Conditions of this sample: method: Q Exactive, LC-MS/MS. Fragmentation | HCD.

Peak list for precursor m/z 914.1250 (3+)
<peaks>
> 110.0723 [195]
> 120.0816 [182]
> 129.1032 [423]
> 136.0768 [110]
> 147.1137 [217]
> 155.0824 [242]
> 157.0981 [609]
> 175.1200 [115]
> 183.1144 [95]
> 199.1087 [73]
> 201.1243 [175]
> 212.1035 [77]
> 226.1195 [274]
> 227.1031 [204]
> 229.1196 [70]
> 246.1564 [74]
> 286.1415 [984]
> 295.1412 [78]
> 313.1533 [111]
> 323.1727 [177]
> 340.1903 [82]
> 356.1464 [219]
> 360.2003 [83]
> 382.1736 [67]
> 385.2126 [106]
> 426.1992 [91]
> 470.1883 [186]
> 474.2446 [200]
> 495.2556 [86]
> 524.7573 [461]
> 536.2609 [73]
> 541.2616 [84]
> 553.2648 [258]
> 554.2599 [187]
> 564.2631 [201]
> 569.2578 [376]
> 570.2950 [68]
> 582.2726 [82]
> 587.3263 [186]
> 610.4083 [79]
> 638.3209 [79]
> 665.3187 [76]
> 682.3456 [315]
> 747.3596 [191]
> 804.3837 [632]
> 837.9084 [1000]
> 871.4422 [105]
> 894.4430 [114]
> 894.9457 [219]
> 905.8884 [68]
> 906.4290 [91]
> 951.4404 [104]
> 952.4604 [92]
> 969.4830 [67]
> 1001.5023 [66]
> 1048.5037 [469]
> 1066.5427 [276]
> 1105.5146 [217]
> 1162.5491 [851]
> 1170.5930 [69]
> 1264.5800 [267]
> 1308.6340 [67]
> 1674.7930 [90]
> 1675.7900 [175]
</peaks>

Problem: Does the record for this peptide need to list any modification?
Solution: Yes, specifically carbamidomethylation on C22.

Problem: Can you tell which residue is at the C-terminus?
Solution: Arginine (R).

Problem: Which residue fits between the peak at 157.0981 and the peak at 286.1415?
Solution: The gap is 129.0434, which matches glutamate (E), residue mass 129.0426.

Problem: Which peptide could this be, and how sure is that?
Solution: GVEVPEENVLPGASSLGGPFGC[Carbamidomethyl]LNNAR - high, 99%

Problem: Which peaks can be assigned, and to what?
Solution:
Imm-F 120.08
a2 129.10
PG internal 155.08
b2 157.10
y1 175.12
SL-H2O internal 183.11
PE-CO internal 199.11
SL internal 201.12
GGP internal 212.10
PGA internal 226.12
PE internal 227.10
VE internal 229.12
y2 246.16
b3 286.14
PGAS internal 313.15
PEE internal 356.15
y3 360.20
b4 385.21
PEEN internal 470.19
y4 474.24
y9 2+ 524.76
y10 2+ 553.26
PEENV internal 569.26
y5-NH3 570.30
y5 587.33
y12 2+ 638.32
PEENVL internal 682.35
y6 747.36
y7 804.38
y17 2+ 837.91
y18 2+ 894.44
y18 2+ iso1 894.95
y8 951.44
y9 1048.50
b10 1066.54
y10 1105.51
y11 1162.55
y17 1674.79
y17 iso1 1675.79

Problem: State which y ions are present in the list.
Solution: y1, y2, y3, y4, y5, y6, y7, y8, y9, y10, y11, y12, y17 and y18.